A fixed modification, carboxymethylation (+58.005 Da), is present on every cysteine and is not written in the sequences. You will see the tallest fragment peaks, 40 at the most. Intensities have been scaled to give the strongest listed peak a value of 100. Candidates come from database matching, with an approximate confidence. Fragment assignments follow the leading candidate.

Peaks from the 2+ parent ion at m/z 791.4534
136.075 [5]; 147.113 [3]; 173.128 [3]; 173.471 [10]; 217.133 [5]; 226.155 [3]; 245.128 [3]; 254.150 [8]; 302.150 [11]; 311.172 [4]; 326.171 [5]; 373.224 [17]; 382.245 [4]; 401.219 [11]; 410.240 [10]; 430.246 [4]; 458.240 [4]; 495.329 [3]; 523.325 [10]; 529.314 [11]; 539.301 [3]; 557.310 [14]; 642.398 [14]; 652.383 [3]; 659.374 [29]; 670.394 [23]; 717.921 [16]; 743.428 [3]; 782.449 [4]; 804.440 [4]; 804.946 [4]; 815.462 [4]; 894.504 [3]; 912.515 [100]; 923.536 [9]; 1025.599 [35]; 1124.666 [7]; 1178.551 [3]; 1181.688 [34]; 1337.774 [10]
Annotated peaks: 912.515: y10+ | 1025.599: y11+ | 1181.688: y13+ | 659.374: y7+ | 670.394: b7+ | 373.224: a4+ | 717.921: y16++ | 642.398: a7+ | 557.310: b6+ | 401.219: b4+ | 529.314: a6+ | 302.150: b3+ | 523.325: internal PGVGVL | 1337.774: y15+ | 410.240: internal PGVGV | 923.536: b10+ | 254.150: internal PGV | 1124.666: y12+ | 217.133: a2+ | 815.462: y9+ | 311.172: internal PGVG | 458.240: b5+ | 782.449: prec-H2O++ | 430.246: a5+ | 894.504: y10-H2O+ | 245.128: b2+ | 652.383: b7-H2O+ | 147.113: y1+ | 539.301: b6-H2O+
Peptide: FPGVGVLPGVPTGTGVK
Confidence: confident
Theoretical neutral mass: 1580.8926 Da; Explained intensity: 90%; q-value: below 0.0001; Observed mass: 1580.892 Da; Order not fixed by the main ion series: G9-V10, P11-V16

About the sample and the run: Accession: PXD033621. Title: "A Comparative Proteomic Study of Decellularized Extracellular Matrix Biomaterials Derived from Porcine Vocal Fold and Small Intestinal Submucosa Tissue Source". This sample is of Sus scrofa origin. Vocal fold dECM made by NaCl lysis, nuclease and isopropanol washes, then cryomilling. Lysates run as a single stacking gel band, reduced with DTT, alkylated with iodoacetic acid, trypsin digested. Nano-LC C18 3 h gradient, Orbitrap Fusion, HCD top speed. Recorded for this sample: material: vocal fold; treatment: native (not decellularized). The enzyme used for digestion was trypsin. Measurements were performed with Orbitrap Fusion as the instrument.